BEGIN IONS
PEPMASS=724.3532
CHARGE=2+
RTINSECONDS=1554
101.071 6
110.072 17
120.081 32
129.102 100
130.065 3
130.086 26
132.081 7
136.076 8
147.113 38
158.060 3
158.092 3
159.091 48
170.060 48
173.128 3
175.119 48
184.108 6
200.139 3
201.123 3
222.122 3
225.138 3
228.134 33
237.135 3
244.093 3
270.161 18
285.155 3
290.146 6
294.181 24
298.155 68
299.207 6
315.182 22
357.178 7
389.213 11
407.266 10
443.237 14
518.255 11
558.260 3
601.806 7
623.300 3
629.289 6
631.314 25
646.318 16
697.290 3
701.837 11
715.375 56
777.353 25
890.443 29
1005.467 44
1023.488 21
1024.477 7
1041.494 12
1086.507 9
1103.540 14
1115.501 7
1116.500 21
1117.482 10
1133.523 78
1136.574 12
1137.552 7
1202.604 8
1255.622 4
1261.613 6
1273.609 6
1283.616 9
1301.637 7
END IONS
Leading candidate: WKQDLMQEVDR - firm, 99%
Precursor error: -0.5 ppm; Measured neutral mass: 1446.692 Da; Stretches of unproven order: none
Annotation:
mz,ion
101.071,immonium Q
158.092,y(1)-NH3
159.091,immonium W
175.119,y(1)
244.093,internal QD
290.146,y(2)
298.155,b(2)-NH3
315.182,b(2)
357.178,internal QDL
389.213,y(3)
443.237,b(3)
518.255,y(4)
558.260,b(4)
629.289,y(5)-NH3
631.314,y(10)++
646.318,y(5)
777.353,y(6)
890.443,y(7)
1005.467,y(8)
1041.494,b(8)-H2O
1115.501,y(9)-H2O
1116.500,y(9)-NH3
1133.523,y(9)
1261.613,y(10)
1273.609,b(10)

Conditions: The sample was digested using trypsin. MS/MS acquired on Q Exactive.